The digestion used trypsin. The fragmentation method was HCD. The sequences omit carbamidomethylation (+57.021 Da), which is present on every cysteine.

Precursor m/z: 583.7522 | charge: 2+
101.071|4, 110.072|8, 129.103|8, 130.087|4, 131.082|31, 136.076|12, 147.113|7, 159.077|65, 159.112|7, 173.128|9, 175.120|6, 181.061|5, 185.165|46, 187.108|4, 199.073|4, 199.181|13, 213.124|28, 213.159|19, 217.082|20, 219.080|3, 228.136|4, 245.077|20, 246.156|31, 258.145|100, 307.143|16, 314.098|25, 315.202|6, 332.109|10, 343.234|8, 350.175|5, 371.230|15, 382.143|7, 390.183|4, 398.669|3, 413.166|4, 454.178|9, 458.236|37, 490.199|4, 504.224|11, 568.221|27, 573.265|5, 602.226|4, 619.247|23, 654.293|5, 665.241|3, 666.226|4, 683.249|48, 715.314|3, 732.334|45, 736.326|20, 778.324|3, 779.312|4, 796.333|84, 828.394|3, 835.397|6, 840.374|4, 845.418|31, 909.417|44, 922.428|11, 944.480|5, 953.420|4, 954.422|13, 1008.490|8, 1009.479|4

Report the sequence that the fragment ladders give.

Precursor (2+) at m/z 583.7522: neutral mass 1165.490 Da.

Here is the y series, read from the C-terminus and starting from water plus a proton (19.018):
y1 175.120: +156.102 = R
y2 246.156: +71.036 = A
y4 458.236: +212.080 = perhaps D + P (order unknown)
y5 573.265: +115.029 = D
y6 736.326: +163.061 = Y
y7 835.397: +99.071 = V
y8 922.428: +87.031 = S
Between the last y ion and the whole peptide (MH+): 244.07 = perhaps D + E, or M(+15.99) + P (order unknown)

b ladder, read from the N-terminal end, beginning with a proton (1.007):
b2 245.077: +244.070 = perhaps D + E, or M(+15.99) + P (order unknown)
b3 332.109: +87.032 = S

These singly charged ions give only part of the sequence: [gap 244.070]SVYD[gap 212.080]AR.

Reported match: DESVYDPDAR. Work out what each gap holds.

244.070 = DE (calculated 244.070)
212.080 = PD (calculated 212.080)
Its calculated mass is 1165.489 Da, and the precursor gives 1165.490.

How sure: 0.99
Matched peaks: 175.120 is y1 | 246.156 is y2 | 458.236 is y4 | 573.265 is y5 | 736.326 is y6 | 835.397 is y7 | 922.428 is y8 | 245.077 is b2 | 332.109 is b3 | 314.098 is b3-H2O | 413.166 is b4-H2O | 217.082 is a2 | 136.076 is imm. Y